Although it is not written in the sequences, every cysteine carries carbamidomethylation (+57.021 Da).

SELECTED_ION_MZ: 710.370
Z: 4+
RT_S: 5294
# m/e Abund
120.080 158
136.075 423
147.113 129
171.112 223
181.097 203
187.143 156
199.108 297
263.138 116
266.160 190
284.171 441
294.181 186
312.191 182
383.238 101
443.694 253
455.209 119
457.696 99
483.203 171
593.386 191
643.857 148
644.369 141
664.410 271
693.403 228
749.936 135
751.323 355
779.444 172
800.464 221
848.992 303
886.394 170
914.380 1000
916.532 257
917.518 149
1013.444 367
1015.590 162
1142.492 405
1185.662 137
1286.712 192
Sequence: VMDHPGNYVEPTIVTGLVHDAPIVHK 99%
Calculated mass: 2837.4534 Da
Share of listed intensity explained: 83%
From protein: Alpha-aminoadipic semialdehyde dehydrogenase (Aldh7a1, Q64057)
Position in protein: 401-426
Species: Rattus norvegicus
Precursor neutral mass: 2837.451 Da
Ions assigned: 136.075: immonium Y; 147.113: y1; 171.112: internal-GL; 181.097: internal-PT-H2O; 199.108: internal-PT; 263.138: internal-YV; 266.160: y2-H2O; 284.171: y2; 294.181: internal-PTI-H2O; 312.191: internal-PTI; 383.238: y3; 455.209: a4; 457.696: b8(2+); 483.203: b4; 593.386: y5; 643.857: y12(2+); 664.410: y6; 693.403: y13(2+); 749.936: y14(2+); 751.323: b7; 779.444: y7; 800.464: y15(2+); 848.992: y16(2+); 914.380: b8; 1013.444: b9; 1142.492: b10; 1185.662: y11; 1286.712: y12

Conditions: Taxonomy: Rattus norvegicus. Sample details: material: neonatal cardiomyocyte and sympathetic neuron co-culture cells; treatment: co-culture with sympathetic stellate neurons. Cleavage enzyme: trypsin. Instrument for these spectra: Q Exactive.